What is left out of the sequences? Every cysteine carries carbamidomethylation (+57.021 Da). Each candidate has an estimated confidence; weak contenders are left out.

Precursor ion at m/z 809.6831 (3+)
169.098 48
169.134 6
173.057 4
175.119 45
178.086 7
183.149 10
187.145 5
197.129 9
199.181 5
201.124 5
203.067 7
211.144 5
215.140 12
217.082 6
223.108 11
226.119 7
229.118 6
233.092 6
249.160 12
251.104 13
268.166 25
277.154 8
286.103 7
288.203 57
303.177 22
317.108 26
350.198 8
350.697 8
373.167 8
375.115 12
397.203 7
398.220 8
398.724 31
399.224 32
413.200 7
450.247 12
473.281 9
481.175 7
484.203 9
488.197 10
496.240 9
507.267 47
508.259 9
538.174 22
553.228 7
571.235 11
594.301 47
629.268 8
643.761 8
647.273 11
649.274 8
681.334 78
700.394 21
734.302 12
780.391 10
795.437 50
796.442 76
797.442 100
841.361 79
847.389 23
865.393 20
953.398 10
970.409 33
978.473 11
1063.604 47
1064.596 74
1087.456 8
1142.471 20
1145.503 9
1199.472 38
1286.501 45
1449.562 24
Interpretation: YSDGDLTLIYSGGDECSSGFQR
Assignment confidence: very high
Elemental formula: C102H151N27O40S
Calculated monoisotopic mass: 2426.0332 Da
Precursor error: -2.4 ppm
Cleavages seen: 15 of 21
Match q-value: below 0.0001
Labelled peaks: 173.057 (int DG), 175.119 (y1), 187.145 (int LT-CO), 197.129 (int LT-H2O), 201.124 (int DL-CO), 203.067 (int SD), 215.140 (int LT), 223.108 (a2), 229.118 (int DL), 233.092 (b2-H2O), 249.160 (int IY-CO), 251.104 (b2), 277.154 (int IY), 303.177 (y2), 317.108 (int SGGD), 375.115 (int SDGD), 450.247 (y3), 507.267 (y4), 538.174 (b5), 594.301 (y5), 643.761 (y12++), 681.334 (y6), 734.302 (b7-H2O), 841.361 (y7), 847.389 (b8-H2O), 865.393 (b8), 970.409 (y8), 978.473 (b9), 1142.471 (y10), 1199.472 (y11), 1286.501 (y12), 1449.562 (y13)

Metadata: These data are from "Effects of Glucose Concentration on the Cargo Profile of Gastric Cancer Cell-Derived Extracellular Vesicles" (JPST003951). organism=Mus musculus. Sample conditions: strain: GAN-KP gastric cancer cells; material: extracellular vesicles from conditioned medium. The proteins had been digested by trypsin. Measured on Q Exactive.